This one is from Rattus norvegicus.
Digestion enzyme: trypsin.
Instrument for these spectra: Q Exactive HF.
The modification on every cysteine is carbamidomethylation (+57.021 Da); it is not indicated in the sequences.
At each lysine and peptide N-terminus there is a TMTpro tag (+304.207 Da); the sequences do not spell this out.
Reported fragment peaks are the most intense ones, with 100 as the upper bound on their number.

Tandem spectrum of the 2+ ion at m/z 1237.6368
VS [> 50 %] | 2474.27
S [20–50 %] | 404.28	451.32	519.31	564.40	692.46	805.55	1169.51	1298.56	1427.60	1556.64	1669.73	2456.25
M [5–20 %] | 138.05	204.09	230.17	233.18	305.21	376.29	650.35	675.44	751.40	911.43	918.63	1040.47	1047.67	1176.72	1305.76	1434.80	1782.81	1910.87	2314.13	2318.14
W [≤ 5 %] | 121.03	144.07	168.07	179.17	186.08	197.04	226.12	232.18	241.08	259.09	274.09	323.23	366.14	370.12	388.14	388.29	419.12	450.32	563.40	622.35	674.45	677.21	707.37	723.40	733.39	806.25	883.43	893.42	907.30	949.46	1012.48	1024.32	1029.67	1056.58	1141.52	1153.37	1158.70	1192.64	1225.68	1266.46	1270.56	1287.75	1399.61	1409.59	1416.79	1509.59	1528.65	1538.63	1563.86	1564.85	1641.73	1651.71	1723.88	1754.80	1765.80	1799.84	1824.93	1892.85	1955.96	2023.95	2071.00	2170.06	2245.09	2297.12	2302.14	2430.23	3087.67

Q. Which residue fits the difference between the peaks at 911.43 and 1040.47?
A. The gap comes to 129.04. The residue that fits is glutamate (E), residue mass 129.04.

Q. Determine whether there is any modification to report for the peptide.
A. No.

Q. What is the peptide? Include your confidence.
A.
#1 VDMTCEEEEELLQLK, probability 0.99

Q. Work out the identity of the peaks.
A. 241.08 = int EE-H2O | 259.09 = int EE | 305.21 = intact tag | 370.12 = int EEE-H2O | 376.29 = a(1) | 388.14 = int EEE | 404.28 = b(1) | 419.12 = int CEE | 451.32 = y(1) | 519.31 = b(2) | 564.40 = y(2) | 622.35 = a(3) | 650.35 = b(3) | 674.45 = y(3)-H2O | 675.44 = y(3)-NH3 | 692.46 = y(3) | 723.40 = a(4) | 733.39 = b(4)-H2O | 751.40 = b(4) | 805.55 = y(4) | 883.43 = a(5) | 893.42 = b(5)-H2O | 911.43 = b(5) | 918.63 = y(5) | 1012.48 = a(6) | 1029.67 = y(6)-H2O | 1040.47 = b(6) | 1047.67 = y(6) | 1141.52 = a(7) | 1158.70 = y(7)-H2O | 1169.51 = b(7) | 1176.72 = y(7) | 1270.56 = a(8) | 1287.75 = y(8)-H2O | 1298.56 = b(8) | 1305.76 = y(8) | 1399.61 = a(9) | 1409.59 = b(9)-H2O | 1416.79 = y(9)-H2O | 1427.60 = b(9) | 1434.80 = y(9) | 1528.65 = a(10) | 1538.63 = b(10)-H2O | 1556.64 = b(10) | 1641.73 = a(11) | 1651.71 = b(11)-H2O | 1669.73 = b(11) | 1723.88 = y(11) | 1782.81 = b(12) | 1824.93 = y(12) | 1892.85 = b(13)-H2O | 1910.87 = b(13) | 1955.96 = y(13) | 2023.95 = b(14) | 2071.00 = y(14) | 2474.27 = precursor

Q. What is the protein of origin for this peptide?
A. Peptidyl-prolyl cis-trans isomerase FKBP8 (Fkbp8, Q3B7U9), residues 248 to 262.

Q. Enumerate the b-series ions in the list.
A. b1, b2, b3, b4, b5, b6, b7, b8, b9, b10, b11, b12, b13 and b14.

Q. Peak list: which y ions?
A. y1, y2, y3, y4, y5, y6, y7, y8, y9, y11, y12, y13 and y14.

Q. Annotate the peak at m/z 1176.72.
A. mz=1176.72; ion=y(7); description=the last 7 residues (EELLQLK), charge 1+